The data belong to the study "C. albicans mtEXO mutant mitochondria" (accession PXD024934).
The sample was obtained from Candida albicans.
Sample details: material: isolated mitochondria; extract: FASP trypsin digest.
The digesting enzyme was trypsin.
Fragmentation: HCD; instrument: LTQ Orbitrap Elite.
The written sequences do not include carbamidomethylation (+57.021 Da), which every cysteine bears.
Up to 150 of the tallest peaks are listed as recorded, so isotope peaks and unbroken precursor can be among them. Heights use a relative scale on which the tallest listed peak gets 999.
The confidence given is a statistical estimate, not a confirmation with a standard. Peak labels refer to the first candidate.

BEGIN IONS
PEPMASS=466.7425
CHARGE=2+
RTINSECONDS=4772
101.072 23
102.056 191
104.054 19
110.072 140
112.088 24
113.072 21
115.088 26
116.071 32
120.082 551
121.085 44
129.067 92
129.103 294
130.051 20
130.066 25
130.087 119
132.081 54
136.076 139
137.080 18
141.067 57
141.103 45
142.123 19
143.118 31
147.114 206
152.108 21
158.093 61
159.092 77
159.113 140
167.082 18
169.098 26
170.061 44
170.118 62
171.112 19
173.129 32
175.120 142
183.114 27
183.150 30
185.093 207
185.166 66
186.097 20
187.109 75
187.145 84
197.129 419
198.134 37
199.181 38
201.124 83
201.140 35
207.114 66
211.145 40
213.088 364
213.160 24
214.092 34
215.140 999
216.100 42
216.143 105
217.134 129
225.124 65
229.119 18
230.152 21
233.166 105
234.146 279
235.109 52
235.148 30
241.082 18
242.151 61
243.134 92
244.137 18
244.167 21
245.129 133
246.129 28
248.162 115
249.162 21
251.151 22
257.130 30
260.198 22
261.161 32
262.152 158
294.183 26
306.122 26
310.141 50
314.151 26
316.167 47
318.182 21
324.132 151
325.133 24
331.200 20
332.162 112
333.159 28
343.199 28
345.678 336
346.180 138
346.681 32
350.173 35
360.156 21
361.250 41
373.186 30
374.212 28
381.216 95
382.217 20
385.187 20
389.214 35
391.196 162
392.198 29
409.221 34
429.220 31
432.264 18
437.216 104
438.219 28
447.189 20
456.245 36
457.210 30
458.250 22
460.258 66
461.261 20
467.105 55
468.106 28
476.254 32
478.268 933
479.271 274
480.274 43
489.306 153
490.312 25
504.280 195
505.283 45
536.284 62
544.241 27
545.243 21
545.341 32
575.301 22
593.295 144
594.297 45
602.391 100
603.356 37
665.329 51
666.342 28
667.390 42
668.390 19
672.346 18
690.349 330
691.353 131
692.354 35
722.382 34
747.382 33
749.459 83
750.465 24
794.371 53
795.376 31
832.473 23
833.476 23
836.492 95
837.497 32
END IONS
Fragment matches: {"102.056": "a1", "120.082": "immonium F", "121.085": "immonium F isotope", "129.103": "y1-H2O", "130.087": "y1-NH3", "147.114": "y1", "183.150": "int. LP-CO", "185.093": "int. PD-CO", "186.097": "int. PD-CO isotope", "207.114": "int. FS-CO", "211.145": "int. LP", "213.088": "int. PD", "214.092": "int. PD isotope", "215.140": "a2", "216.143": "a2 isotope", "217.134": "int. PF-CO", "225.124": "b2-H2O", "234.146": "y2", "235.109": "int. FS", "235.148": "y2 isotope", "243.134": "b2", "244.137": "b2 isotope", "245.129": "int. PF", "310.141": "int. PDP", "314.151": "int. PFS-H2O", "332.162": "int. PFS", "345.678": "y6^2+", "346.180": "y6^2+ isotope", "346.681": "y6^2+ 2nd isotope", "360.156": "int. DPF", "381.216": "y3", "382.217": "y3 isotope", "447.189": "int. DPFS", "457.210": "int. PDPF", "460.258": "y4-H2O", "461.261": "y4-H2O isotope", "478.268": "y4", "479.271": "y4 isotope", "480.274": "y4 2nd isotope", "544.241": "int. PDPFS", "593.295": "y5", "594.297": "y5 isotope", "690.349": "y6", "691.353": "y6 isotope", "692.354": "y6 2nd isotope"}
Candidate: ELPDPFSK, probability 99%
Matched intensity: 56%; Bond coverage: 6 of 7; From protein: Uncharacterized protein (CAALFM_C404130WA, Q5A5V4); Residues: 82-89; Protein's organism: Candida albicans; Neutral mass: 931.470 Da; Residues the ladder does not order: E1-L2